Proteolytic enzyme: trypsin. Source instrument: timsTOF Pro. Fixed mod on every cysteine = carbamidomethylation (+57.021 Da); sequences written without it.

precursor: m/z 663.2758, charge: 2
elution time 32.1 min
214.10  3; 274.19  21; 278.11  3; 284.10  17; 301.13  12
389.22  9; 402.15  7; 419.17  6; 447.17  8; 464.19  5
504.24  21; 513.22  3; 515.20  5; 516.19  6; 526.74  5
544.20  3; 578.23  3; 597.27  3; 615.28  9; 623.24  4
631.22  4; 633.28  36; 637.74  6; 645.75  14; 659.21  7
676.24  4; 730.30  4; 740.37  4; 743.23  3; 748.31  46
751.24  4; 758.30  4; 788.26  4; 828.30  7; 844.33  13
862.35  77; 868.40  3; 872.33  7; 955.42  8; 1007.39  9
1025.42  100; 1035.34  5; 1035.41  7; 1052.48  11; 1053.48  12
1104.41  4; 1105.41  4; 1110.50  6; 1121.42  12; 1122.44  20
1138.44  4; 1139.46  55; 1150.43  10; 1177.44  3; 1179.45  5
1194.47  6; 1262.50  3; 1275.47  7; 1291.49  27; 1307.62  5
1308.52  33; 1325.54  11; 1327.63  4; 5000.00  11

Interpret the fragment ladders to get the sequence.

Given a precursor m/z of 663.2758 and a charge of 2+, the neutral mass equals 1324.537 Da.

y ladder, starting at 19.018 for water plus a proton, read from the C-terminus:
y2 274.19: +255.17 = a gap that could be R + V
y3 389.22: +115.03 = D
y4 504.24: +115.02 = D
y5 633.28: +129.04 = E
y6 748.31: +115.03 = D
y7 862.35: +114.04 = N
y8 1025.42: +163.07 = Y
y9 1139.46: +114.04 = N
MH+ exceeds the last y ion by 186.08, corresponding to W

Starting from a proton (1.007), the b series reads from the N-terminus:
b2 301.13: +300.12 = a gap that could be H + Y, or N + W
b3 464.19: +163.06 = Y
b4 578.23: +114.04 = N

Result: WNYNDEDD<gap 255.17>, incomplete where a mass is shown.

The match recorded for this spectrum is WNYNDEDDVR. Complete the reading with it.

255.17: VR, 255.170 by calculation
Its calculated mass is 1324.532 Da, and the precursor gives 1324.537.

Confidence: very high
Explained peaks:
  1025.42 y8
  862.35 y7
  1139.46 y9
  748.31 y6
  633.28 y5
  274.19 y2
  504.24 y4
  1122.44 y9-NH3
  284.10 b2-NH3
  301.13 b2
  1325.54 p
  389.22 y3
  615.28 y5-H2O
  447.17 b3-NH3
  1035.34 b8-NH3
  464.19 b3
  730.30 y6-H2O
  676.24 b5-NH3
  578.23 b4
  513.22 y8^2+